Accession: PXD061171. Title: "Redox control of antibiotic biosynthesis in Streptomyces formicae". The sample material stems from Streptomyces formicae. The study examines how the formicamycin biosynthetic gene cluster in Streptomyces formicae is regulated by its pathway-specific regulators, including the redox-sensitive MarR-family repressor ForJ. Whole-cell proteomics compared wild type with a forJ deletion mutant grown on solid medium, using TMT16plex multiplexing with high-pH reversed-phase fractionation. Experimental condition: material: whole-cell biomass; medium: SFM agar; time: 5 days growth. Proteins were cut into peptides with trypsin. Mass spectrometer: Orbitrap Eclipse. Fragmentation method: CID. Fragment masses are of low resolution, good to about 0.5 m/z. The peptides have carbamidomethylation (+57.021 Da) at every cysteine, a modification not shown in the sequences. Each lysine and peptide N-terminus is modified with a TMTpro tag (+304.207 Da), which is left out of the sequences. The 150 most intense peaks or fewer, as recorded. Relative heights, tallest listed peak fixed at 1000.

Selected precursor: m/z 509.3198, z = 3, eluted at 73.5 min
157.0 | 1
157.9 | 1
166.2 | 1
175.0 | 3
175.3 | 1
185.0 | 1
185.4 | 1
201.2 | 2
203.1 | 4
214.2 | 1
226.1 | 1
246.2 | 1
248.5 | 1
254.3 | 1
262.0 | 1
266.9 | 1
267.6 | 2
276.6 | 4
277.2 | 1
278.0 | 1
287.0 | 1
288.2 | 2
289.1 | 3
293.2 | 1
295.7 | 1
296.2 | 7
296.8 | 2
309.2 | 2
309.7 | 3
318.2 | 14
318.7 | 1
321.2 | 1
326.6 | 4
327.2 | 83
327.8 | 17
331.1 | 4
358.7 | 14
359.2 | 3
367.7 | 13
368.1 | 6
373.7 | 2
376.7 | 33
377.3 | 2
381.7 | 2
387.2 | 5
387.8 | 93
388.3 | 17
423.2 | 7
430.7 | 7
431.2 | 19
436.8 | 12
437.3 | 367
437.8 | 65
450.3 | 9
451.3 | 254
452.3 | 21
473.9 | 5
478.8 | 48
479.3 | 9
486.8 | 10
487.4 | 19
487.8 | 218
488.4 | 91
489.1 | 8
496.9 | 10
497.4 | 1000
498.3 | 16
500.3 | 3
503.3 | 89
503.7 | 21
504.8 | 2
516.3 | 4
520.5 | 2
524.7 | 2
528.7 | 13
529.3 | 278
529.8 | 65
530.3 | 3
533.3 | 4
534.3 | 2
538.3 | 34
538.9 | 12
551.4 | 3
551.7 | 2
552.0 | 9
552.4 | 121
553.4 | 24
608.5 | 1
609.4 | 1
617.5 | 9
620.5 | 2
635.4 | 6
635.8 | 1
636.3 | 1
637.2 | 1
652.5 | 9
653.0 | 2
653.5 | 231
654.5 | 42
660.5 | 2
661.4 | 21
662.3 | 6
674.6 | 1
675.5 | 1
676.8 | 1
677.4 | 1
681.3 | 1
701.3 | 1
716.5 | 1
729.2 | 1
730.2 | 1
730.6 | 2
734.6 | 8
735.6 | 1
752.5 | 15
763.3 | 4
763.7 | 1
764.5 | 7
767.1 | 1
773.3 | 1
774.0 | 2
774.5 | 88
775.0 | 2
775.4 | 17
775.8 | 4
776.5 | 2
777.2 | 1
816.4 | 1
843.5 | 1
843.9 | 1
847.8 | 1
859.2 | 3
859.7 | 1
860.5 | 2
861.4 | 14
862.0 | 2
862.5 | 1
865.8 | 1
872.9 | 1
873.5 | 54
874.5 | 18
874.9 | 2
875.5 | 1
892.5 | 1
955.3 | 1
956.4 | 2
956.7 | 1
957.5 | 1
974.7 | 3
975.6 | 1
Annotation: y1+ +K 451.3 | y2+ +T 552.4 | y3+ +T 653.5 | y3++ 327.2 | y4++ +V 376.7 | y6++ +QL 497.4 | b3+ +LDQ 661.4 | b4+ +L 774.5 | b4++ 387.8 | b5+ +V 873.5 | b5++ 437.3 | b6++ +T 487.8 | b7++ +T 538.3 | b6-H2O++ 478.8 | b7-H2O++ 529.3 | precursor-H2O+++ 503.3 | y1+ isotope 452.3 | y2+ isotope 553.4 | y3+ isotope 654.5 | b3+ isotope 662.3 | b5+ isotope 874.5
Assignment: LDQLVTTK
Assignment confidence: confident, 99%
Elemental formula: C56[13C]14H122N12[15N]4O20; Calculated mass: 1524.9372 Da; Precursor error: +0.2 ppm; Explained intensity: 81%; Observed mass: 1524.938 Da; Residues the ladder does not order: L1-D2